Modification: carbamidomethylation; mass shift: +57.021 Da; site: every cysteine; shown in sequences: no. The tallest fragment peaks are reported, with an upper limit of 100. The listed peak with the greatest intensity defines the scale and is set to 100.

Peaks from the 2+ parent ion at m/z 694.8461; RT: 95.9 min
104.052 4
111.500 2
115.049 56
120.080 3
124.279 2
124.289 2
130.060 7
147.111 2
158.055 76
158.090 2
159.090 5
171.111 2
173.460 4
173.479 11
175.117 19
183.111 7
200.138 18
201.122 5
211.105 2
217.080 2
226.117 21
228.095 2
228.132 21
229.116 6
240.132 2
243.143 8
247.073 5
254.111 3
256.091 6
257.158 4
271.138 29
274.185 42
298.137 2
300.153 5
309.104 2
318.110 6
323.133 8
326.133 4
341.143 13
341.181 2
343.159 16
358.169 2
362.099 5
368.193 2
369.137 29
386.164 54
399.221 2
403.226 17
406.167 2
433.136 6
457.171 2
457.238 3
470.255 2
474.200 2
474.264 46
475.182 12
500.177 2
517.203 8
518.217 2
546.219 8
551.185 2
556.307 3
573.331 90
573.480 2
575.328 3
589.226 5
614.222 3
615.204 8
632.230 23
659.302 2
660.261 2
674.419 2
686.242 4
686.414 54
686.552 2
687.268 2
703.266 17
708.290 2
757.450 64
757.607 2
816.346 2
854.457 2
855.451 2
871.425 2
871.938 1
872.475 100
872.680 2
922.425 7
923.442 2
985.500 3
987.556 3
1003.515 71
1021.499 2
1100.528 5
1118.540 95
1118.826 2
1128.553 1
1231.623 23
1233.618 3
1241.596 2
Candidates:
1) [Carbamyl]-NLDMDAIVAEVR, probability 85%
PTMs: carbamylation on the N-terminus | Molecular formula: C57H97N17O21S | Theoretical neutral mass: 1387.6766 Da | Mass error: +0.8 ppm | Bonds covered: 11 of 11 | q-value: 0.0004 | Order not shown by the fragments: none
Annotation: imm(M) 104.052; a1 130.060; b1 158.055; y1-NH3 158.090; int VA 171.111; y1 175.117; int LD-CO 201.122; int LD 229.116; a2 243.143; int DM 247.073; b2-NH3 254.111; y2-NH3 257.158; b2 271.138; y2 274.185; int DAI 300.153; int MDA 318.110; a3 358.169; int DMD 362.099; b3-NH3 369.137; b3 386.164; int DAIV 399.221; y3 403.226; int DMDA 433.136; y4-NH3 457.238; y4 474.264; int LDMD 475.182; b4-NH3 500.177; b4 517.203; y5-NH3 556.307; y5 573.331; b5-H2O 614.222; b5-NH3 615.204; b5 632.230; b6-NH3 686.242; y6 686.414; b6 703.266; y7 757.450; b7 816.346; y8-NH3 855.451; y8 872.475; y9-H2O 985.500; y9 1003.515; y10-H2O 1100.528; y10 1118.540; y11 1231.623

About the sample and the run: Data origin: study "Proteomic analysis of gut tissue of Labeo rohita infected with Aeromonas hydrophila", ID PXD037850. Organism of origin: Labeo rohita. Sample conditions: material: intestine tissue; treatment: vehicle (PBS injection); time: 48 hours post infection. The proteins were cleaved with trypsin. MS instrument: Orbitrap Fusion | fragmentation: HCD.